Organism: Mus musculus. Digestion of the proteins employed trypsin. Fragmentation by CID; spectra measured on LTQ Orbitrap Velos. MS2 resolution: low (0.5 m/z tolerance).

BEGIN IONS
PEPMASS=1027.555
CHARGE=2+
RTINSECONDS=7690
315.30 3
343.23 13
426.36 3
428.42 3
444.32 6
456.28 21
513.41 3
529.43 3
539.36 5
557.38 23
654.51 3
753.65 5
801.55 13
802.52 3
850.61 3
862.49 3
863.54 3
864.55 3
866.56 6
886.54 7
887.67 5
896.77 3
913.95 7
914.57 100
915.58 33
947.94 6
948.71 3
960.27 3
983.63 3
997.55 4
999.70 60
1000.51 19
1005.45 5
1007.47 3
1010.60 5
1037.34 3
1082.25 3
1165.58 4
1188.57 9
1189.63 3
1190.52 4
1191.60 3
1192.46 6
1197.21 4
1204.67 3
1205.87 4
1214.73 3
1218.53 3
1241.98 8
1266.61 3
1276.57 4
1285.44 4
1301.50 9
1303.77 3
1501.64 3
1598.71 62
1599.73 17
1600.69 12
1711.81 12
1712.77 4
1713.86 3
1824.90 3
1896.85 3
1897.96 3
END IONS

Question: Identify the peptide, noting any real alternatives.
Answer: {"(+229.16)-LLPSLIC(+125.05)ATC(+125.05)INASR": "99%"}

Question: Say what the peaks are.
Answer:
1598.71 → y13
456.28 → b2
1599.73 → y13+i
343.23 → b1
1711.81 → y14
1301.50 → y10
1188.57 → y9
866.56 → b6
1712.77 → y14+i
1165.58 → b8
315.30 → a1
1189.63 → y9+i
1266.61 → b9
428.42 → a2
1501.64 → y12

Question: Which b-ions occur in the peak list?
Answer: b1, b2, b6, b8 and b9.

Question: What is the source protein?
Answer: Ral GTPase-activating protein subunit alpha-2 (Ralgapa2, A3KGS3), residues 1805 to 1819.

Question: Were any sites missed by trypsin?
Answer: Missed cleavages: none.